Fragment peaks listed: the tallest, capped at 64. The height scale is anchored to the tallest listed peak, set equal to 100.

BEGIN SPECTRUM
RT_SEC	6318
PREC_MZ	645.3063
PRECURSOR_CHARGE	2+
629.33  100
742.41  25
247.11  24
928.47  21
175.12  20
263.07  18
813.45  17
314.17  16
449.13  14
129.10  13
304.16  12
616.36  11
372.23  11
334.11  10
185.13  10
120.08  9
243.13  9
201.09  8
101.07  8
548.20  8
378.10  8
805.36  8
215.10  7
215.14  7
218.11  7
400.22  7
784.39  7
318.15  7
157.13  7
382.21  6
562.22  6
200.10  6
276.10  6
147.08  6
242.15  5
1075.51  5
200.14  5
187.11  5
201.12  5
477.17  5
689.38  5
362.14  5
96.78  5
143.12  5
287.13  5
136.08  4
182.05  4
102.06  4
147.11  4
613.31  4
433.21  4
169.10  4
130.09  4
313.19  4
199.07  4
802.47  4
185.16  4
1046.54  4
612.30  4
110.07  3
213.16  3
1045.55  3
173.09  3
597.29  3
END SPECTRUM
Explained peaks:
y1 175.12
y2 304.16
y5 629.33
y6 742.41
y7 813.45
y8 928.47
y9 1075.51
b2 215.10
b3 362.14
b4 477.17
b5 548.20
y2-NH3 287.13
y5-NH3 612.30
b6-CH4SO 597.29
a2 187.11
precursor-CH4SO²⁺ 613.31
internal AL-CO 157.13
internal AL 185.13
internal DM[Oxidation] 263.07
internal M[Oxidation]DA 334.11
internal DM[Oxidation]D 378.10
internal DM[Oxidation]DA 449.13
imm. E 102.06
Match: VDM[Oxidation]DALPVEER, secure
Modified residues: oxidation on M3; Formula: C53H88N14O21S; Precursor error: +0.9 ppm; Explained intensity: 54%; Bond coverage: 7 of 10; Neutral mass: 1288.598 Da; Residues the ladder does not order: V1-D2, P7-E9

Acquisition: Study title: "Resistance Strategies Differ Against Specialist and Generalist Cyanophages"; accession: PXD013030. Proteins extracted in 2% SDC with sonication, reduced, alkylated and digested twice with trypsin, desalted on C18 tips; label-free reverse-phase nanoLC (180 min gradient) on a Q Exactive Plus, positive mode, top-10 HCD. The sample was digested using trypsin. Fragmentation by HCD.